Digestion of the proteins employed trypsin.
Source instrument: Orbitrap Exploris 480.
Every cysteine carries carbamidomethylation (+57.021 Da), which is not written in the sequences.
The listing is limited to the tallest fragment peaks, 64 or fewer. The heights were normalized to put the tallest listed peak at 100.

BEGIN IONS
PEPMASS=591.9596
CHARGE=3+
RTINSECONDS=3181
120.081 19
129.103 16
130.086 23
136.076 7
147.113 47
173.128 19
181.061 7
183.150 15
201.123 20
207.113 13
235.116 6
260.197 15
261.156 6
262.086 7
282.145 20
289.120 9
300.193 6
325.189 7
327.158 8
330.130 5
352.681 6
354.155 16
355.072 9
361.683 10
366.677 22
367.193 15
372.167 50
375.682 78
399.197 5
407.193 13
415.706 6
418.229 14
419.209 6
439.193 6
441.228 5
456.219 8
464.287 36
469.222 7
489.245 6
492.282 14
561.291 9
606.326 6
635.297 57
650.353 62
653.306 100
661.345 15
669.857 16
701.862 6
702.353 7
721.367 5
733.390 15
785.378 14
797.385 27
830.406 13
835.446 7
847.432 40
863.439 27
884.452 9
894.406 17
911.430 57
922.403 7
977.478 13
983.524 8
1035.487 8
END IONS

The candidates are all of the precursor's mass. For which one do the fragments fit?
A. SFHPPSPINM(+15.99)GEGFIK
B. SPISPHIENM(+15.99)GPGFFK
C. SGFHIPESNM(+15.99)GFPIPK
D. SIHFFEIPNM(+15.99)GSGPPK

Answer: A
b and y ions with a match: 19 for A, 1 for B, 1 for C and 2 for D.

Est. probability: 99%
Fragment annotation: 120.081 (immonium F); 129.103 (y1-18); 130.086 (y1-17); 147.113 (y1); 207.113 (a2); 235.116 (b4^2+); 260.197 (y2); 262.086 (internal NM(+15.99)); 282.145 (internal PPS); 325.189 (internal PIN); 327.158 (b6^2+); 354.155 (b3-18); 366.677 (b7-18^2+); 372.167 (b3); 375.682 (b7^2+); 399.197 (y7^2+); 441.228 (a4); 456.219 (y8^2+); 464.287 (y4); 469.222 (b4); 489.245 (b9^2+); 492.282 (internal PPSPI); 561.291 (y10^2+); 606.326 (internal PPSPIN); 635.297 (b6-18); 650.353 (y6); 653.306 (b6); 669.857 (y13-64^2+); 701.862 (y13^2+); 733.390 (y7-64); 797.385 (y7); 835.446 (a8); 847.432 (y8-64); 863.439 (b8); 894.406 (y8-17); 911.430 (y8); 977.478 (b9)